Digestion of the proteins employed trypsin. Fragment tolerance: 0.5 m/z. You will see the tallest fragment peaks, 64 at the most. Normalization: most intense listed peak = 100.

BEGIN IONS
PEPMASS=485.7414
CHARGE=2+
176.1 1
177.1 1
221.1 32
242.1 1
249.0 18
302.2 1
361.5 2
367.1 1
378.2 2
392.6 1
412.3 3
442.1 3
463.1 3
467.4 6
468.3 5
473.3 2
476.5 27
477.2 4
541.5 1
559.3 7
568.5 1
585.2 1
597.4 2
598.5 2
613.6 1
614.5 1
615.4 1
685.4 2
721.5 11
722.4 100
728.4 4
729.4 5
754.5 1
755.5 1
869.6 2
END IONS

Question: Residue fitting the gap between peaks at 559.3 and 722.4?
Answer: The gap is 163.1, which matches tyrosine (Y), residue mass 163.1.

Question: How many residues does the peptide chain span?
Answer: 7 amino acid residues.

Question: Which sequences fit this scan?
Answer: TFYEQFK[+8.0142]
How sure: 99%
Runners-up: nothing close

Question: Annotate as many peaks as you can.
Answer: 722.4 [y5], 221.1 [a2], 476.5 [precursor-H2O^2+], 249.0 [b2], 559.3 [y4]